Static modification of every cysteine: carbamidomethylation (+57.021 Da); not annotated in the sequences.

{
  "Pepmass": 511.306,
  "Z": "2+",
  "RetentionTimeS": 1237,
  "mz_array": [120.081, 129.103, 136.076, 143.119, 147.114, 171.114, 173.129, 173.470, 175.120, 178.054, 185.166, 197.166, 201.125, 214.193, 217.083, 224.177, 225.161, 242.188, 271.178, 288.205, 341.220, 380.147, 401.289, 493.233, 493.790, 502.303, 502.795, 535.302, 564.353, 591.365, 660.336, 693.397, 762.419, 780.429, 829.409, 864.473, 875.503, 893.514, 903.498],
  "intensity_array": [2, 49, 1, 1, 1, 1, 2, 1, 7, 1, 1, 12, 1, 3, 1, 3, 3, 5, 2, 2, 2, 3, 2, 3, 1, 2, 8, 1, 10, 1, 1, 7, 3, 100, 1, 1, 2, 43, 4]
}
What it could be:
  KISEYILR (secure, 99%)
Mods: none | Elemental formula: C47H80N12O13 | Backbone bonds with an ion: 7 of 7 | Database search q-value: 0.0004 | Observed mass: 1020.597 Da
Annotated peaks: 175.12 [y1] | 288.21 [y2] | 401.29 [y3] | 564.35 [y4] | 693.40 [y5] | 780.43 [y6] | 893.51 [y7] | 242.19 [b2] | 271.18 [y2-NH3] | 762.42 [y6-H2O] | 875.50 [y7-H2O] | 224.18 [b2-H2O] | 225.16 [b2-NH3] | 214.19 [a2] | 502.30 [prec-H2O++] | 502.80 [prec-NH3++] | 173.13 [internal IS-CO] | 201.13 [internal IS] | 217.08 [internal SE] | 380.15 [internal SEY] | 493.23 [internal ISEY] | 136.08 [imm. Y]

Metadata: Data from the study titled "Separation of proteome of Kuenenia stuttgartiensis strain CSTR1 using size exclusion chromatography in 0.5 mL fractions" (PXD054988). Taxonomy: Candidatus Kuenenia stuttgartensis. Recorded for this sample: run type: fraction series; strain: CSTR1; material: cell extract; extract: size exclusion fraction F18 (0.5 mL); fraction: F18. The peptides result from digestion with trypsin. Fragment spectra were generated by HCD and measured on Orbitrap Fusion.